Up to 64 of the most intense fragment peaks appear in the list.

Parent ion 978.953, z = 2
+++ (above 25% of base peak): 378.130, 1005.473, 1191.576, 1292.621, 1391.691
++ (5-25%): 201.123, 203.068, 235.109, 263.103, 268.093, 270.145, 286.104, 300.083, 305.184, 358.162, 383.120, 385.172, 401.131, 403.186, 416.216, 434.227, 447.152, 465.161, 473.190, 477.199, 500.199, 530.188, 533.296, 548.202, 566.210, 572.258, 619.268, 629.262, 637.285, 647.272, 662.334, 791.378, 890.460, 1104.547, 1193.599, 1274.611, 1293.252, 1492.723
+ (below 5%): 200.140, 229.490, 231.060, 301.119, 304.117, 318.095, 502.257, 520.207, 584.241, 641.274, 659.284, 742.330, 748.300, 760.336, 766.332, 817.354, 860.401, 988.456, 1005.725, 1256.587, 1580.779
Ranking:
1. FDDSTVTSVDVEEVESAK (very strong)
PTMs: none | Share of listed intensity explained: 76% | Cleavages seen: 14 of 17 | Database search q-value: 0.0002 | Observed mass: 1955.891 Da | Residues whose order the peaks leave open: F1-D2, S16-K18
Peak assignments:
200.140: y2-H2O
201.123: y2-NH3
203.068: int(DS)
231.060: int(DD)
235.109: a2
263.103: b2
286.104: int(DST-H2O)
300.083: int(DDS-H2O)
304.117: int(DST)
305.184: y3
318.095: int(DDS)
358.162: int(VEE)
378.130: b3
403.186: int(DSTV)
416.216: y4-H2O
434.227: y4
447.152: b4-H2O
465.161: b4
473.190: int(DVEE)
533.296: y5
548.202: b5-H2O
566.210: b5
647.272: b6-H2O
662.334: y6
766.332: b7
791.378: y7
890.460: y8
988.456: y9-NH3
1005.473: y9
1104.547: y10
1191.576: y11
1274.611: y12-H2O
1292.621: y12
1391.691: y13
1492.723: y14

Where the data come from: The sample: organism: Plasmodium falciparum; strain: NF54; extract: streptavidin pull-down of biotinylated proteins; method: nanoLC-MS/MS Orbitrap Exploris 480 DDA positive mode. The peptides come from proteins digested with trypsin. Precursors were fragmented using HCD.